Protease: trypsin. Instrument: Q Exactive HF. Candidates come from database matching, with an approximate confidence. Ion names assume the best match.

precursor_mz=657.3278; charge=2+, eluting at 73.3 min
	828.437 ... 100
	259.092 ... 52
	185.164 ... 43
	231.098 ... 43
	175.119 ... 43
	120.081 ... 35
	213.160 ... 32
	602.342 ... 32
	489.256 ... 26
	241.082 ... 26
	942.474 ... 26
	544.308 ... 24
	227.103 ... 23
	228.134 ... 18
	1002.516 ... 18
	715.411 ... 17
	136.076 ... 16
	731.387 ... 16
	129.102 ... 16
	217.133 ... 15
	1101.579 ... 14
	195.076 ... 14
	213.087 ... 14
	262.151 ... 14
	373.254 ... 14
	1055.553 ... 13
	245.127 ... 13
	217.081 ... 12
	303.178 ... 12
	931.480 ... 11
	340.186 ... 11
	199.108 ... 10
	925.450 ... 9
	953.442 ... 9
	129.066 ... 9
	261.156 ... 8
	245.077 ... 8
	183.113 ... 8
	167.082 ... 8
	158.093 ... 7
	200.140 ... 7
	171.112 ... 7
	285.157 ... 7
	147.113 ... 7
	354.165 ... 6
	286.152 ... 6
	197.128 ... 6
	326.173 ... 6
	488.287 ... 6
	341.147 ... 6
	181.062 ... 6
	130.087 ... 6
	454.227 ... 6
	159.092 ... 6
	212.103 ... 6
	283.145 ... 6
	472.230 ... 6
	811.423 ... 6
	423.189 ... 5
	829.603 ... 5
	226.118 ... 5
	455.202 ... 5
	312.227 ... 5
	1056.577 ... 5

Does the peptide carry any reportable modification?
No, there is none to report.

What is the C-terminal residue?
Arginine (R)

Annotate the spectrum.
{"158.09": "y1-NH3+", "159.09": "immonium W", "175.12": "y1+", "199.11": "int PE-CO", "200.14": "int IN-CO", "212.10": "int NP", "227.10": "int PE", "228.13": "int IN", "231.10": "a2+", "241.08": "b2-H2O+", "259.09": "b2+", "286.15": "y2-NH3+", "303.18": "y2+", "340.19": "int PEI", "341.15": "int NPE", "354.17": "b3-H2O+", "454.23": "int EINP", "472.23": "y3-NH3+", "489.26": "y3+", "602.34": "y4+", "731.39": "y5+", "828.44": "y6+", "925.45": "y7-NH3+", "942.47": "y7+", "1055.55": "y8+"}

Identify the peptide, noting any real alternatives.
EEINPEIWQR 99%
Probably mixed in: VIVATDNLDVVR [z=2] - b2+ 213.16, b3+ 312.23, y3+ 373.25, y6+ 715.41, y8+ 931.48, y9+ 1002.52